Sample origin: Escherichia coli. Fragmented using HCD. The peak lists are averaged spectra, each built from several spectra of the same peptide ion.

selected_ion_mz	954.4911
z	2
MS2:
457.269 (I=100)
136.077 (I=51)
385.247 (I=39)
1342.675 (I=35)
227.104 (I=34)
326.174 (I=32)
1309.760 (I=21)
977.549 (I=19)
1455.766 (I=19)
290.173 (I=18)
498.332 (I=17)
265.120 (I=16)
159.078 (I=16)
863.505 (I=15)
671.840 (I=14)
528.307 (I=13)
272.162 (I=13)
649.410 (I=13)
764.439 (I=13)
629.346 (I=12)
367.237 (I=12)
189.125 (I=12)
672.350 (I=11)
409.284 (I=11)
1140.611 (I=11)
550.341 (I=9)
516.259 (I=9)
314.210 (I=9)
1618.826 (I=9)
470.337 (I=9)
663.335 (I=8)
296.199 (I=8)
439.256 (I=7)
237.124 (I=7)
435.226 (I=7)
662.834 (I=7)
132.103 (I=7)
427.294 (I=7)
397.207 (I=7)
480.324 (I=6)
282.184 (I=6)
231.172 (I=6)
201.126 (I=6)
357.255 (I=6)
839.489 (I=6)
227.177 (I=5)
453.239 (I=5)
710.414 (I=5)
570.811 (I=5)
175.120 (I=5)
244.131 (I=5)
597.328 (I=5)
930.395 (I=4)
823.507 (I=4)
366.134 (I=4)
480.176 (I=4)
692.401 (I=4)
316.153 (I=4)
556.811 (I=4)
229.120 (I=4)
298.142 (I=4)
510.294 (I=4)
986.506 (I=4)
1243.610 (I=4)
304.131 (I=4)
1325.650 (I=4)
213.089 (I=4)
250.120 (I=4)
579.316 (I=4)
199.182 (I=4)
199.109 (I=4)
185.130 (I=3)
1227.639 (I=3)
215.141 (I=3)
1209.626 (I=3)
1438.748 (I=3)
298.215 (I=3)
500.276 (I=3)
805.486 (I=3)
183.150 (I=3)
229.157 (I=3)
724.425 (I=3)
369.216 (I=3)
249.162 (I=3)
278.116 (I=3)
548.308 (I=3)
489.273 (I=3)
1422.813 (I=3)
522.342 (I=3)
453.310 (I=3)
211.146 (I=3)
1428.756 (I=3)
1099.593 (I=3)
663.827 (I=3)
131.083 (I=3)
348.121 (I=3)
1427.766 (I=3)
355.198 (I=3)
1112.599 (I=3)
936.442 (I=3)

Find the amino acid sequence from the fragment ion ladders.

A neutral mass of 1906.968 Da follows from the precursor at m/z 954.4911 with charge 2+.

Reading the y ions from the C-terminus, with water plus a proton (19.018) as the start:
y1 132.103: +113.085 = L/I
y2 189.125: +57.022 = G
y3 290.173: +101.048 = T
y4 453.239: +163.066 = Y
Intact peptide (MH+) less the final y ion: 1454.74 = a stretch of undetermined residues

b-ion ladder, read starting at the N-terminus, from a single proton (1.007):
b? 550.341: +549.334 = a stretch of undetermined residues
b? 649.410: +99.069 = V
b? 764.439: +115.029 = D
b? 863.505: +99.066 = V
b? 977.549: +114.044 = N
b? 1140.611: +163.062 = Y
b? 1227.639: +87.028 = S
b? 1342.675: +115.036 = D
b? 1455.766: +113.091 = L/I
b? 1618.826: +163.060 = Y
Mass difference, last b ion to MH+ minus H2O: 271.14 = a gap that could be D + R

Combined: [549.334]VDVNYSDLYTGL. These steps give only the mass of each gap. L = Leu or Ile.

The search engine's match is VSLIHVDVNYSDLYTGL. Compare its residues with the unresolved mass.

549.334 = VSLIH (calculated 549.327)
Its calculated mass is 1906.968 Da, and the precursor gives 1906.968.

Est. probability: 99%
Marked peaks: 132.103 [y1]; 136.077 [imm. Y]; 189.125 [y2]; 272.162 [y3-H2O]; 282.184 [b3-H2O]; 290.173 [y3]; 296.199 [int. SLI-H2O]; 298.142 [int. SDL-H2O]; 314.210 [int. SLI]; 316.153 [int. SDL]; 348.121 [int. YSD-H2O]; 366.134 [int. YSD]; 435.226 [y4-H2O]; 453.239 [y4]; 480.176 [int. NYSD]; 522.342 [a5]; 548.308 [y5-H2O]; 550.341 [b5]; 570.811 [b10(2+)]; 649.410 [b6]; 662.834 [b12-H2O(2+)]; 663.335 [y6-H2O]; 671.840 [b12(2+)]; 672.350 [b12(2+)+i]; 764.439 [b7]; 863.505 [b8]; 977.549 [b9]; 1140.611 [b10]; 1209.626 [b11-H2O]; 1227.639 [b11]; 1325.650 [b12-NH3]; 1342.675 [b12]; 1427.766 [a13]; 1428.756 [a13+i]; 1455.766 [b13]; 1618.826 [b14]